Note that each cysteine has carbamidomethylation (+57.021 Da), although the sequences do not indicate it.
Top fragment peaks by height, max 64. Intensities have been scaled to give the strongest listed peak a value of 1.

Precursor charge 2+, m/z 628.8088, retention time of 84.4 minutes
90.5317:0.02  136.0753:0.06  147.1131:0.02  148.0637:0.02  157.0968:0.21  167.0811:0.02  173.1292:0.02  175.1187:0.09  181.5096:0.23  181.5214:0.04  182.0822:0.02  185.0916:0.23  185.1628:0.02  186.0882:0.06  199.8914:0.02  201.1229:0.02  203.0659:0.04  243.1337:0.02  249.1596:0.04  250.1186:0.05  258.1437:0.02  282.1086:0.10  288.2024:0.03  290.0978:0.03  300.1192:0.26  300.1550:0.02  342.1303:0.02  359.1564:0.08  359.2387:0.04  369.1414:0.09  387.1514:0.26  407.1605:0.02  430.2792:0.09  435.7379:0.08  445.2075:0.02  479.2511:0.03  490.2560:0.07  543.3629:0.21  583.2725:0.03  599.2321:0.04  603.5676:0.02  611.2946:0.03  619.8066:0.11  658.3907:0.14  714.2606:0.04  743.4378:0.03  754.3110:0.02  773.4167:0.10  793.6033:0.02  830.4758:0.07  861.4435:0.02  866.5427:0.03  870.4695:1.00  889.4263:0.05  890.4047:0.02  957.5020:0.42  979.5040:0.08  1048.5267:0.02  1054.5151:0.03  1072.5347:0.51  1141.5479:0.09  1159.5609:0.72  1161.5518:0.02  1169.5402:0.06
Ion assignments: y(1) +R at 175.12, y(2) +L at 288.20, y(3) +A at 359.24, y(4) +A at 430.28, y(5) +I at 543.36, y(6) +D at 658.39, y(7) +D at 773.42, y(8) +P at 870.47, y(8) 2+ at 435.74, y(9) +S at 957.50, y(9) 2+ at 479.25, y(10) +D at 1072.53, y(11) +S at 1159.56, b(2) +PS at 185.09, b(3) +D at 300.12, b(4) +S at 387.15, b(6) +PD at 599.23, b(7) +D at 714.26, y(10)-H2O at 1054.52, y(11)-H2O at 1141.55, b(2)-H2O at 167.08, b(3)-H2O at 282.11, b(4)-H2O at 369.14, a(2) at 157.10, a(4) at 359.16, precursor-H2O 2+ at 619.81, int(SD) at 203.07, int(SDS) at 290.10, int(DIA) at 300.16, int(PDDIAA) at 583.27
Suggested sequence: PSDSPDDIAALR
How sure: firm
Modified residues: none | Theoretical neutral mass: 1255.6044 Da | Precursor error: -1.1 ppm | Share of listed intensity explained: 80% | Bond coverage: 11 of 11 | Protein: Leucine--tRNA ligase, cytoplasmic (LARS1, Q9P2J5) | Residues: 393-404 | Species: Homo sapiens | Measured neutral mass: 1255.603 Da | Stretches of unproven order: none

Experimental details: Sample species: Homo sapiens. Recorded for this sample: strain: HEK293T; material: cells; genotype: overexpression of FLAG-tagged LARS; extract: anti-FLAG affinity purification, in-gel digest of LARS band. Protease for the digest: trypsin. Tandem mass spectra were obtained on Orbitrap Eclipse.